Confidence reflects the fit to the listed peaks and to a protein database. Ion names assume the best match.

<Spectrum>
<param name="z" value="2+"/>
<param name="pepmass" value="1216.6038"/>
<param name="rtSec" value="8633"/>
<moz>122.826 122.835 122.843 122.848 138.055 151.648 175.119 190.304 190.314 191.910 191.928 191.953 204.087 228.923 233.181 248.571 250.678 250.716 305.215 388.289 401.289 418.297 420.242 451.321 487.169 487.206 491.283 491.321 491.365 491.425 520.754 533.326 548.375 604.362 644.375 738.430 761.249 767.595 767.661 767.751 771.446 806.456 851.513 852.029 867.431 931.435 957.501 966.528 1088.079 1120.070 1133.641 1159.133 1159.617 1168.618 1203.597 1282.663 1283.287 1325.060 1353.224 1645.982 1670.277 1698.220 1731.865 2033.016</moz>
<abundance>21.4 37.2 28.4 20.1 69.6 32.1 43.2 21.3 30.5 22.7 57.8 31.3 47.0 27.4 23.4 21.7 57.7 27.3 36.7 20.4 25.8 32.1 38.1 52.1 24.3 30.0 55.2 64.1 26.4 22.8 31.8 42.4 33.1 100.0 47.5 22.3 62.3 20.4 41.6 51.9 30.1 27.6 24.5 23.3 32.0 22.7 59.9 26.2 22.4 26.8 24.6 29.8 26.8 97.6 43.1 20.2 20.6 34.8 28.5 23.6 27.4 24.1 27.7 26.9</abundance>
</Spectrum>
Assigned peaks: 451.321 [y1 +K(tmtpro)], 738.430 [y4 +ASE], 851.513 [y5 +L], 966.528 [y6 +D], 420.242 [b1 +(tmtpro)-D], 491.283 [b2 +A], 604.362 [b3 +L], 305.215 [whole tag]
Proposed sequence: (tmtpro)-DALPS(ph)PGEWEDLASEK(tmtpro)
Match probability: 90%
Modifications: a TMTpro tag on the N-terminus, phosphorylation on S5 and a TMTpro tag on K16
Calculated mass: 2431.1805 Da
Intensity explained: 16%
Bond coverage: 7 of 15
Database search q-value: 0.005
Taxon: Mus musculus
Observed mass: 2431.193 Da
Residues the ladder does not order: P4-E10, A13-E15

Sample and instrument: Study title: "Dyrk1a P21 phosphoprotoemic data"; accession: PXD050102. The sample material stems from Mus musculus. The study characterises knock-in mice carrying a human autism-linked Dyrk1a frameshift mutation (I48K) and tests whether early chronic lithium treatment rescues their phenotypes. Whole-brain phospho-proteomes were compared between wild-type and mutant mice, vehicle- or lithium-treated, at postnatal day 21. Only two fraction runs are deposited, so each run likely holds several conditions. The proteins underwent trypsin digestion. MS/MS on Orbitrap Fusion, fragmentation by HCD.